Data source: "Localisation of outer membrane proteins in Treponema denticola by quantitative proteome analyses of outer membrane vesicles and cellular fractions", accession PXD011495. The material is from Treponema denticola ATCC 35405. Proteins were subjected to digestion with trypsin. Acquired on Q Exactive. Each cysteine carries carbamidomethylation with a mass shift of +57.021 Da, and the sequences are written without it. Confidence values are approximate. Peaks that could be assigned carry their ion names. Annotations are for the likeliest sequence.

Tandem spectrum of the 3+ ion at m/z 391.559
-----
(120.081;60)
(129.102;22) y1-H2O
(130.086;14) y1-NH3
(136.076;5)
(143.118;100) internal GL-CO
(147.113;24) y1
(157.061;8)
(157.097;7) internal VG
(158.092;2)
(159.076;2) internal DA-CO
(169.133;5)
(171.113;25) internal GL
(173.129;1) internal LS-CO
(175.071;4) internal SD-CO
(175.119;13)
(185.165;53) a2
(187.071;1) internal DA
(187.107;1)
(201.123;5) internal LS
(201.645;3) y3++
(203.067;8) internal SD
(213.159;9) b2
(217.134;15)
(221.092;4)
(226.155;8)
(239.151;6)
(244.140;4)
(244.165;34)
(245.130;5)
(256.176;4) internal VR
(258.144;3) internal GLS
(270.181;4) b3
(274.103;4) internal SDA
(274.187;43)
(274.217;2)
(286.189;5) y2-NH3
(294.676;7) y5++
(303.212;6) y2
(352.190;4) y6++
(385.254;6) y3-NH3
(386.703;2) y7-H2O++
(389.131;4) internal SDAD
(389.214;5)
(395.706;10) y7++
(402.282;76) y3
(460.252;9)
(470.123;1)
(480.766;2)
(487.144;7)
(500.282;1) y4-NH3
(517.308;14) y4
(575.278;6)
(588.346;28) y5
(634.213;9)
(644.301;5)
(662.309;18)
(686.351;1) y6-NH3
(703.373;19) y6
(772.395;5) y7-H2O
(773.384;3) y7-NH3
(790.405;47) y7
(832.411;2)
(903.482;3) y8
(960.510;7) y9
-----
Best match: IVGLSDADVRK
Confidence: 99%
Next best: none close
Mods: none
Theoretical neutral mass: 1171.6561 Da
Matched intensity: 66%
Backbone bonds with an ion: 9 of 10
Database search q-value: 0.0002
Protein: Membrane protein, putative (TDE_0652, Q73PZ3)
Protein positions: 41-51
Protein's organism: Treponema denticola
Precursor neutral mass: 1171.655 Da
Residues whose order the peaks leave open: I1-V2